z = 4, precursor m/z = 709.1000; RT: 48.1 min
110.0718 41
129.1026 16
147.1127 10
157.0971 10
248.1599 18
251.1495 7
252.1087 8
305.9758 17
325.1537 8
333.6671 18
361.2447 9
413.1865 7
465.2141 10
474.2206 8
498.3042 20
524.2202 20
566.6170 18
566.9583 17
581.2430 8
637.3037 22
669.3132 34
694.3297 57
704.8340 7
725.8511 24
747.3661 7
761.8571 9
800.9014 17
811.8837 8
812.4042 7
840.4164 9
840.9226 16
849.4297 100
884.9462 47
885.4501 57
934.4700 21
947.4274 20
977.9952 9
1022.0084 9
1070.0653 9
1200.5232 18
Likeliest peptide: GGHSGQLGPSSVAPSFRPEDELEHLTK at M+1
Assignment confidence: 40%
Neutral mass: 2832.371 Da (M+1 peak)
Annotation:
imm H: 110.0718
y1-H2O: 129.1026
y1: 147.1127
y2: 248.1599
int HL: 251.1495
b3: 252.1087
y3: 361.2447
b11-H2O 2+: 474.2206
y4: 498.3042
b6: 524.2202
y14 3+: 566.6170
b7: 637.3037
b8: 694.3297
y13 2+: 800.9014
y14-H2O 2+: 840.4164
y14-H2O 2+ isotope: 840.9226
y14 2+: 849.4297
y15 2+: 884.9462
y15 2+ isotope: 885.4501
b11-H2O: 947.4274
y17 2+: 977.9952

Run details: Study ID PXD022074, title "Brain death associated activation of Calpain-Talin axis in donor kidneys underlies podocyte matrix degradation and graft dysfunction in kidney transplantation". The sample was taken from Homo sapiens. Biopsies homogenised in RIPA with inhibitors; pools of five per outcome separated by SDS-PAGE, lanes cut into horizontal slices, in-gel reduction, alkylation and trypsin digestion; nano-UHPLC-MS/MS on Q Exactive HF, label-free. The sample: run type: fraction series; material: kidney cortex biopsy, pooled; fraction: gel slice 10. Peptides were produced with trypsin as the protease. Acquisition instrument: Q Exactive HF.